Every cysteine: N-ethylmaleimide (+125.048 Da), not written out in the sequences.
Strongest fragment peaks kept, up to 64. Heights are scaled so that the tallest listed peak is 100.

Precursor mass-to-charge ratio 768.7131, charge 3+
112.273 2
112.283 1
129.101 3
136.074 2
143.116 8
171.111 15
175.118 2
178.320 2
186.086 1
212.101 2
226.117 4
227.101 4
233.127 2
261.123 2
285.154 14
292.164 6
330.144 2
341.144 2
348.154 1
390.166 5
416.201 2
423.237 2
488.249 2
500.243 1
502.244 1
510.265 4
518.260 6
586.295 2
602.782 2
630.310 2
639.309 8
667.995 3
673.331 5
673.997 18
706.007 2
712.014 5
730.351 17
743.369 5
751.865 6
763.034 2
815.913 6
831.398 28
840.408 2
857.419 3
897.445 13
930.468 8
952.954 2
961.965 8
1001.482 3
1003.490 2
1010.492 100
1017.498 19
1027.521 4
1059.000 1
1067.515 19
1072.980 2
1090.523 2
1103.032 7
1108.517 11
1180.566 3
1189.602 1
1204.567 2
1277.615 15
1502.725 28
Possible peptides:
1) VANPEYKPQPYSVTGYSTFR (99%)
PTMs: none
Calculated monoisotopic mass: 2303.1222 Da
Mass error: -2.1 ppm
Share of listed intensity explained: 90%
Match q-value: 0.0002
Precursor neutral mass: 2303.117 Da
Peak annotations: 136.074 (imm Y) | 143.116 (a(2)) | 171.111 (b(2)) | 175.118 (y(1)) | 186.086 (internal AN) | 212.101 (internal NP) | 226.117 (internal PQ) | 227.101 (internal PE) | 233.127 (internal PY-CO) | 261.123 (internal PY) | 285.154 (b(3)) | 292.164 (internal YK) | 330.144 (internal PYS-H2O) | 341.144 (internal NPE) | 348.154 (internal PYS) | 390.166 (internal PEY) | 416.201 (y(7)^2) | 423.237 (y(3)) | 500.243 (y(9)-H2O^2) | 510.265 (y(4)) | 518.260 (internal PEYK) | 630.310 (y(11)-H2O^2) | 639.309 (y(11)^2) | 673.331 (y(5)) | 673.997 (y(17)^3) | 712.014 (y(18)^3) | 730.351 (y(6)) | 743.369 (internal PEYKPQ) | 751.865 (y(13)^2) | 763.034 (prec-NH3^3) | 815.913 (y(14)^2) | 831.398 (y(7)) | 897.445 (y(15)^2) | 930.468 (y(8)) | 952.954 (y(16)-H2O^2) | 961.965 (y(16)^2) | 1001.482 (y(17)-H2O^2) | 1010.492 (y(17)^2) | 1017.498 (y(9)) | 1027.521 (b(9)) | 1059.000 (y(18)-NH3^2) | 1067.515 (y(18)^2) | 1103.032 (y(19)^2) | 1180.566 (y(10)) | 1277.615 (y(11)) | 1502.725 (y(13))

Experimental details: Organisms in this study: Yarrowia lipolytica and Rhodotorula toruloides. The sample: strain: IFO0880; material: cells; method: label-free data-dependent acquisition, Orbitrap Fusion Lumos. Protease used: trypsin. Precursor fragmentation: HCD.